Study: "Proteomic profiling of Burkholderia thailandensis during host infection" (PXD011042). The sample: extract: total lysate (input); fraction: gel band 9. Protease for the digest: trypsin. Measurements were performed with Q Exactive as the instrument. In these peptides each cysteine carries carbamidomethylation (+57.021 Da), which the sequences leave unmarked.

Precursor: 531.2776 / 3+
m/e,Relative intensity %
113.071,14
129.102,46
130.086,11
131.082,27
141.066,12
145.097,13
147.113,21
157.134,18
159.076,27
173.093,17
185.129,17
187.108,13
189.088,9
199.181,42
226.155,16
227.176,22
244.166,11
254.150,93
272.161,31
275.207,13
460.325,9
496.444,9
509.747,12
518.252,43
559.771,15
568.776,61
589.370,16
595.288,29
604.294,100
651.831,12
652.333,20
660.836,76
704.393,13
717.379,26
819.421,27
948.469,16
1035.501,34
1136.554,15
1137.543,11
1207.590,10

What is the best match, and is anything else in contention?
GTLLATSEDDEGKKK (near certain, 99%)

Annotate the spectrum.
[(129.10, "y1-H2O"), (130.09, "y1-NH3"), (131.08, "a2"), (141.07, "b2-H2O"), (145.10, "internal AT-CO"), (147.11, "y1"), (157.13, "internal LA-CO"), (159.08, "b2"), (173.09, "internal AT"), (185.13, "internal LA"), (189.09, "internal TS"), (199.18, "internal LL-CO"), (227.18, "internal LL"), (244.17, "a3"), (254.15, "b3-H2O"), (272.16, "b3"), (275.21, "y2"), (460.33, "y4"), (518.25, "y9++"), (559.77, "y10-H2O++"), (568.78, "y10++"), (589.37, "y5"), (595.29, "y11-H2O++"), (604.29, "y11++"), (651.83, "y12-H2O++"), (660.84, "y12++"), (704.39, "y6"), (717.38, "y13++"), (819.42, "y7"), (948.47, "y8"), (1035.50, "y9"), (1136.55, "y10"), (1207.59, "y11")]